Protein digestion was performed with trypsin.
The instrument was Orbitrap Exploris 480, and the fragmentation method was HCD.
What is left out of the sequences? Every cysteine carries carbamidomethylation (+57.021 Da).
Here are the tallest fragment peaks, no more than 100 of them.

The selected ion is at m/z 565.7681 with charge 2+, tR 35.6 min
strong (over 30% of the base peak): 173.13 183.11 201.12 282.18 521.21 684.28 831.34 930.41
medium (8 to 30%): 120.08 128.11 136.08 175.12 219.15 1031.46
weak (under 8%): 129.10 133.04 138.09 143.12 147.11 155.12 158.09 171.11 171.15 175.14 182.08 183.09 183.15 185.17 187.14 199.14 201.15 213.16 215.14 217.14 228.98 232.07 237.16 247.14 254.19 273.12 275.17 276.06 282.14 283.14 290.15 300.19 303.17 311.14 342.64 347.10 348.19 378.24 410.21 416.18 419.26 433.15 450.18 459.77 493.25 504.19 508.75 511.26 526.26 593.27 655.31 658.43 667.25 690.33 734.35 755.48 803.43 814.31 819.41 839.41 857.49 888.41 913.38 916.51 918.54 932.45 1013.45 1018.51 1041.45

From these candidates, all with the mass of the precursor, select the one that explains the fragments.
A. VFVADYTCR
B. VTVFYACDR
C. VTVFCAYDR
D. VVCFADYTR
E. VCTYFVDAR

Best fit: B
Matched fragment ions of the b and y series: 3 for A, 12 for B, 10 for C, 3 for D and 2 for E.

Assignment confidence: 0.99
What each peak is: imm(F) = 120.08, imm(C(cam)) = 133.04, imm(Y) = 136.08, y1-17 = 158.09, a2 = 173.13, y1 = 175.12, b2-18 = 183.11, b2 = 201.12, internal-VF-28 = 219.15, internal-AC = 232.07, internal-VF = 247.14, y2-17 = 273.12, internal-CD = 276.06, b3-18 = 282.18, internal-FY-28 = 283.14, y2 = 290.15, b3 = 300.19, internal-FY = 311.14, y5(2+) = 342.64, internal-ACD = 347.10, internal-TVF = 348.19, internal-VFY = 410.21, y6(2+) = 416.18, y3-17 = 433.15, y3 = 450.18, y4-17 = 504.19, y4 = 521.21, y5-17 = 667.25, y5 = 684.28, y6-17 = 814.31, y6 = 831.34, y7-17 = 913.38, y7 = 930.41, y8-18 = 1013.45, y8 = 1031.46